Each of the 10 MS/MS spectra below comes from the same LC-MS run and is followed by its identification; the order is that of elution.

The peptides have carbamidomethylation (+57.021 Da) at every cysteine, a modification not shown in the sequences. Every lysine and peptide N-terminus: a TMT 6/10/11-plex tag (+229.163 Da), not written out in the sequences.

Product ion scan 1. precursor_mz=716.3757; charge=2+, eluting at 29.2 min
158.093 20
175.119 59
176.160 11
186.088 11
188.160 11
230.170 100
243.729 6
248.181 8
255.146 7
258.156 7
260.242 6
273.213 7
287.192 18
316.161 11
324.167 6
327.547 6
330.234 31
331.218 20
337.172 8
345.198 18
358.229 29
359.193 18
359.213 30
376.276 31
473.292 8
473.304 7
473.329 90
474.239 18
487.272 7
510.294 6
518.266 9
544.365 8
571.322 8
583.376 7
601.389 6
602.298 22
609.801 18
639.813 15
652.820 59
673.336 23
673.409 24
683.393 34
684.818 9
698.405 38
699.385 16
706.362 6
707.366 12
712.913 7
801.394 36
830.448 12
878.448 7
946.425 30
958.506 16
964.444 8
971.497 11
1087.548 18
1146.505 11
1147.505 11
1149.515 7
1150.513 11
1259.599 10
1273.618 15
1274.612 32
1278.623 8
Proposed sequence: DEQAQLGQASR (0.99)
Molecular formula: C55[13C]4H99N18[15N]O22
Fragment assignments:
ion	m/z
y1-NH3+	158.093
y1+	175.119
intact tag	230.170
y3-NH3+	316.161
b1+	345.198
b2+	474.239
y5+	518.266
b3+	602.298
b4+	673.336
parent-H2O++	707.366
b5+	801.394
y8+	830.448
y9+	958.506
b7+	971.497
y10+	1087.548

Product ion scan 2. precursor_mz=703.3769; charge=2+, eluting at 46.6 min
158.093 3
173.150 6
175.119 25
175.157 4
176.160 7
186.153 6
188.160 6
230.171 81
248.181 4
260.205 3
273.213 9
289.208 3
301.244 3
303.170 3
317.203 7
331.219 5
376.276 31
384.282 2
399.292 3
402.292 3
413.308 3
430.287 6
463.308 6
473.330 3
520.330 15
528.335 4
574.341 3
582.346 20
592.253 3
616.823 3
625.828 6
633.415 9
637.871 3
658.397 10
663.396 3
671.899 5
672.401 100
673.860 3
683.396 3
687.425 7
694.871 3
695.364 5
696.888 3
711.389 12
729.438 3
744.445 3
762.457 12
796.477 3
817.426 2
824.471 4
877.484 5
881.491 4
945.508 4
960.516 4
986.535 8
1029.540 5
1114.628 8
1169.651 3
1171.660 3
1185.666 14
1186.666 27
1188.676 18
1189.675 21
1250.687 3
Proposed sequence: SLLDACEGRR (0.90)
Molecular formula: C54[13C]4H101N18[15N]O19S
Fragment assignments:
ion	m/z
y1-NH3+	158.093
y1+	175.119
intact tag	230.171
a1+	289.208
b1+	317.203
y2+	331.219
a2+	402.292
b2+	430.287
b4+	658.397
b5+	729.438

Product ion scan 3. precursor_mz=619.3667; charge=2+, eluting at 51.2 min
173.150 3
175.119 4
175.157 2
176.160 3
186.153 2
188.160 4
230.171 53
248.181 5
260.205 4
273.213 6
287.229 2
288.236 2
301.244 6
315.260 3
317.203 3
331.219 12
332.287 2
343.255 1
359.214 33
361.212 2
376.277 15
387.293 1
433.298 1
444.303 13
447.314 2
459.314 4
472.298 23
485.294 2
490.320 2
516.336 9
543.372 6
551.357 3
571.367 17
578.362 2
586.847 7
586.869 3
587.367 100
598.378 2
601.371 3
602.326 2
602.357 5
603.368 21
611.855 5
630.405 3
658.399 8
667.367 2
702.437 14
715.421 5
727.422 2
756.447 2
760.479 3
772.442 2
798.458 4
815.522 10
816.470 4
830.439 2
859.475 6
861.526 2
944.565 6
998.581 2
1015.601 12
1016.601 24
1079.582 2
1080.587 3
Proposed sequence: EIVSGM[Oxidation]K (0.99)
Molecular formula: C48[13C]8H98N10[15N]2O16S
Fragment assignments:
ion	m/z
intact tag	230.171
a1+	331.219
b1+	359.214
y1+	376.277
a2+	444.303
y2-CH4SO+	459.314
b2+	472.298
y3-CH4SO+	516.336
a3+	543.372
b3+	571.367
parent-CH4SO++	587.367
y4-CH4SO+	603.368
a4+	630.405
b4+	658.399
y4+	667.367
y5-CH4SO+	702.437
b5+	715.421
b6-CH4SO+	798.458
y6-CH4SO+	815.522

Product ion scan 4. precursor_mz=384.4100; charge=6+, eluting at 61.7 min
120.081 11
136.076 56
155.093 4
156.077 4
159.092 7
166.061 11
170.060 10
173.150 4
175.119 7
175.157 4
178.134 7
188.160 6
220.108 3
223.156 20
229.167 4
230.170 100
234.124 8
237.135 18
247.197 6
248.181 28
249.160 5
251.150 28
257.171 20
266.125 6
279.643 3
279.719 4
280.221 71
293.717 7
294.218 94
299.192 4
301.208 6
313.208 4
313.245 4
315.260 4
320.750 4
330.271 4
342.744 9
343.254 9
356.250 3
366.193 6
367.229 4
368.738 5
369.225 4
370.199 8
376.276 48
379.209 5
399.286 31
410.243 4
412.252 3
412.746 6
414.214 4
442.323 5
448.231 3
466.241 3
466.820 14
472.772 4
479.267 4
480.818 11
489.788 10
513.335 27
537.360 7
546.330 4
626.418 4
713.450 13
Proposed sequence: KPLYLHLHQSLHK (0.99)
Molecular formula: C100[13C]12H180N25[15N]3O23
Fragment assignments:
ion	m/z
imm. Y	136.076
internal LH-CO	223.156
intact tag	230.170
internal LH	251.150
y2++	257.171
internal HQ	266.125
b1++	294.218
b2++	342.744
y1+	376.276
internal LHQ	379.209
b3++	399.286
y8+++	410.243
y5-H2O++	412.252
y5-NH3++	412.746
internal YLH	414.214
internal LHQS	466.241
b4++	480.818
y6++	489.788
y2+	513.335
b5++	537.360
y7++	546.330
y3+	626.418
y4+	713.450

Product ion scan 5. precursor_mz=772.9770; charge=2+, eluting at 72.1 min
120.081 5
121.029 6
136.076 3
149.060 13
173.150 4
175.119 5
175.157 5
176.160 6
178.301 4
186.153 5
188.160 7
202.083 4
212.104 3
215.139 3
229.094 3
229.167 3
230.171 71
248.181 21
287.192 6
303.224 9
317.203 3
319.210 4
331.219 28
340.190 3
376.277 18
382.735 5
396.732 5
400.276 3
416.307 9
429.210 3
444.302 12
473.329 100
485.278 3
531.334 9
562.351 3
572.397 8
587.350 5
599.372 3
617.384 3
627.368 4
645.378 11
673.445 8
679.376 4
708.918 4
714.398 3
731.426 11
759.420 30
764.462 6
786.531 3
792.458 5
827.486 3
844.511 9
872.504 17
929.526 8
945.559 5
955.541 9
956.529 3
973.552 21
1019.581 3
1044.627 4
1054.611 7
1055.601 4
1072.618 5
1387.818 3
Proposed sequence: TLSNNITVPK (0.99)
Molecular formula: C63[13C]8H123N15[15N]2O20
Fragment assignments:
ion	m/z
internal SN	202.083
internal IT	215.139
internal NN	229.094
intact tag	230.171
a1+	303.224
b1+	331.219
y1+	376.277
a2+	416.307
internal LSNN	429.210
b2+	444.302
y2+	473.329
b3+	531.334
y3+	572.397
a4+	617.384
b4-H2O+	627.368
b4+	645.378
y4+	673.445
a5+	731.426
b5+	759.420
parent-NH3++	764.462
y5+	786.531
a6+	844.511
b6+	872.504
a7+	945.559
b7-H2O+	955.541
b7-NH3+	956.529
b7+	973.552
a8+	1044.627
b8-H2O+	1054.611
b8-NH3+	1055.601
b8+	1072.618

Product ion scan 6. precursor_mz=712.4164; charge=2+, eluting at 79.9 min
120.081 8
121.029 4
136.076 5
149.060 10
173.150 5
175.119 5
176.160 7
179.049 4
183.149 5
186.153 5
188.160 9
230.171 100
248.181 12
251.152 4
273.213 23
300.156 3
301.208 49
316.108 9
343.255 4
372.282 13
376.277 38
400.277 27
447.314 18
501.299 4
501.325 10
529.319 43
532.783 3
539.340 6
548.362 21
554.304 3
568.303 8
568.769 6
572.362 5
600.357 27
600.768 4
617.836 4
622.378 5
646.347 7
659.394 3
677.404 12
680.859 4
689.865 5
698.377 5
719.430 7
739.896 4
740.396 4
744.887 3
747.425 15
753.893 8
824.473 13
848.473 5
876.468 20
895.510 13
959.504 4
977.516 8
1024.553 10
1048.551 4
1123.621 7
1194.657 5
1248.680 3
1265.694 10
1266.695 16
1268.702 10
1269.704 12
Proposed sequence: AVEAFETAK (0.99)
Molecular formula: C59[13C]8H108N12[15N]2O19
Fragment assignments:
ion	m/z
imm. F	120.081
intact tag	230.171
a1+	273.213
internal VEA	300.156
b1+	301.208
a2+	372.282
y1+	376.277
b2+	400.277
y2+	447.314
a3+	501.325
b3+	529.319
y3+	548.362
a4+	572.362
b4+	600.357
y4-H2O+	659.394
y4+	677.404
a5+	719.430
b5+	747.425
y5+	824.473
a6+	848.473
b6+	876.468
y6+	895.510
b7-H2O+	959.504
b7+	977.516
y7+	1024.553
b8+	1048.551
y8+	1123.621

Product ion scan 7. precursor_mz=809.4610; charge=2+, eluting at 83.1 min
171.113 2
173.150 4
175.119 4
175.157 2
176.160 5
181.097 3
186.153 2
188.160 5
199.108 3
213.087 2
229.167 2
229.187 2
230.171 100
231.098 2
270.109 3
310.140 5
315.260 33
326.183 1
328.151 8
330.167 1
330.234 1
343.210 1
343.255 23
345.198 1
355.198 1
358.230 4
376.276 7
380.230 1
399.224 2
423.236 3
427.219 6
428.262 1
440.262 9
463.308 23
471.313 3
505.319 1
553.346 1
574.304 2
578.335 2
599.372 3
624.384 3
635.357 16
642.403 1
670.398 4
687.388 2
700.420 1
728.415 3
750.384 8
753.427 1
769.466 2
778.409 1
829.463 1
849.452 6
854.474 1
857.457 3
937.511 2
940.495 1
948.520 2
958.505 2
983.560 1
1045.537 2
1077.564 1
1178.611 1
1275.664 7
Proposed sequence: IPTEVVDGDSK (0.99)
Molecular formula: C65[13C]8H122N14[15N]2O24
Fragment assignments:
ion	m/z
intact tag	230.171
internal PTE-H2O	310.140
a1+	315.260
internal PTE	328.151
internal TEV	330.167
b1+	343.255
y1+	376.276
internal PTEV	427.219
y2+	463.308
y3+	578.335
y4+	635.357
a4+	642.403
b4+	670.398
y5+	750.384
b5+	769.466
y6+	849.452
y7+	948.520
b7+	983.560
y8+	1077.564
y9+	1178.611
y10+	1275.664

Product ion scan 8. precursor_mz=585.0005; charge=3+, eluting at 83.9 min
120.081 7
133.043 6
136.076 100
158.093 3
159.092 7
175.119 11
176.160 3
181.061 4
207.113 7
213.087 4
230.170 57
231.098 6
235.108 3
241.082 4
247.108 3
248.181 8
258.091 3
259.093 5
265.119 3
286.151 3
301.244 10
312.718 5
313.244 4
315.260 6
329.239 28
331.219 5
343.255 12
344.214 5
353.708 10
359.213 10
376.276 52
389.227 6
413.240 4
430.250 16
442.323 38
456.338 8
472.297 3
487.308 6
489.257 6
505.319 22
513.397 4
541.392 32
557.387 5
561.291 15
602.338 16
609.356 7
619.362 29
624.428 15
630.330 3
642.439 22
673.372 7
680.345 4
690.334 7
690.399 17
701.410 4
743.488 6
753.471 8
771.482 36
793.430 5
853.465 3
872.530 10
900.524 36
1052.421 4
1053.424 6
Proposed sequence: VIVTEEYANEK (0.99)
Molecular formula: C73[13C]8H131N15[15N]2O25
Fragment assignments:
ion	m/z
imm. Y	136.076
internal YA-CO	207.113
internal TE-H2O	213.087
intact tag	230.170
internal TE	231.098
internal YA	235.108
internal EE-H2O	241.082
internal EE	259.093
a1+	301.244
b1+	329.239
y1+	376.276
b2+	442.323
y2-H2O+	487.308
y2+	505.319
a3+	513.397
b3+	541.392
y3-NH3+	602.338
y3+	619.362
b4-H2O+	624.428
b4+	642.439
y4-NH3+	673.372
y4+	690.399
a5+	743.488
b5-H2O+	753.471
b5+	771.482
y5+	853.465
a6+	872.530
b6+	900.524

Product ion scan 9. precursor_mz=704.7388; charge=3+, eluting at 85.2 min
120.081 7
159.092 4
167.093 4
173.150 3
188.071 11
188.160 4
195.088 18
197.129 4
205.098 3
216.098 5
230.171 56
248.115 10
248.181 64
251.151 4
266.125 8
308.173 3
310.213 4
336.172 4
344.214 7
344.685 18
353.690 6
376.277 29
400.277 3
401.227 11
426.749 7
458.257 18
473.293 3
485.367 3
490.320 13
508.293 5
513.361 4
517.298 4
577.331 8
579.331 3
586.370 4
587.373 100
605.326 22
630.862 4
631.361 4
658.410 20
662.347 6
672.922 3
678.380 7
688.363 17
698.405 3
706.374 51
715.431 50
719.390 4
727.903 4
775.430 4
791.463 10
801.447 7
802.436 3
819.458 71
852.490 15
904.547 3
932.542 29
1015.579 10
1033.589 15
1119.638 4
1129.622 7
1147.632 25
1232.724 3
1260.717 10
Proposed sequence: NNFTLLTNLHGAPNK (0.99)
Molecular formula: C89[13C]8H156N24[15N]2O26
Fragment assignments:
ion	m/z
imm. F	120.081
internal HG-CO	167.093
internal HG	195.088
internal TN	216.098
intact tag	230.171
internal LH	251.151
internal HGA	266.125
internal LHG	308.173
b1+	344.214
y1+	376.277
y6++	426.749
b2+	458.257
y2-NH3+	473.293
y2+	490.320
a3+	577.331
y3+	587.373
b3+	605.326
y4+	658.410
a4+	678.380
b4-H2O+	688.363
y5-NH3+	698.405
b4+	706.374
y5+	715.431
b11-NH3++	719.390
b11++	727.903
a5+	791.463
b5-H2O+	801.447
b5-NH3+	802.436
b5+	819.458
y6+	852.490
a6+	904.547
b6+	932.542
b7-H2O+	1015.579
b7+	1033.589
a8+	1119.638
b8-H2O+	1129.622
b8+	1147.632
a9+	1232.724
b9+	1260.717

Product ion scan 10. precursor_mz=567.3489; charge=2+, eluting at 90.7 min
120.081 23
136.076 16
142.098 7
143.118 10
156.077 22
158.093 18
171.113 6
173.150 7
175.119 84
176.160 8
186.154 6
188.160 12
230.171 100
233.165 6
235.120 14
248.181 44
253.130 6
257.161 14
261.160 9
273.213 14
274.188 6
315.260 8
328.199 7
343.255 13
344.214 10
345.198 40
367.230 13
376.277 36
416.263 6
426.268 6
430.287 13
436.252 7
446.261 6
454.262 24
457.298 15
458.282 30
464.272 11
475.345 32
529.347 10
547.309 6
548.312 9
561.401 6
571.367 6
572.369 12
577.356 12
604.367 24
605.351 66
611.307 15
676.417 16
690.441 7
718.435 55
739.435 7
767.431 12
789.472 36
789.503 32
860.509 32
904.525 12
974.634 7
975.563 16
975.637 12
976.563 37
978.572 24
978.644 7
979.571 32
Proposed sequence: DLFLAAVR (0.99)
Molecular formula: C50[13C]4H89N12[15N]O13
Fragment assignments:
ion	m/z
imm. F	120.081
internal AV-CO	143.118
y1-NH3+	158.093
internal AV	171.113
y1+	175.119
intact tag	230.171
internal LF-CO	233.165
y2-NH3+	257.161
internal LF	261.160
y2+	274.188
y3-NH3+	328.199
b1+	345.198
y4+	416.263
a2+	430.287
b2+	458.282
y5+	529.347
a3+	577.356
b3+	605.351
y6+	676.417
a4+	690.441
b4+	718.435
b5+	789.472
y7+	789.503
b6+	860.509

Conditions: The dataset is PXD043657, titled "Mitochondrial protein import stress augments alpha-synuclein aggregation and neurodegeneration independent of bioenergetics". Material from Mus musculus was analysed. Conditions of this sample: material: spinal cord, Triton X-100 insoluble fraction; extract: 0.5% Triton X-100 insoluble fraction. The proteins had been digested by trypsin. The mass spectrometer was Orbitrap Fusion Lumos.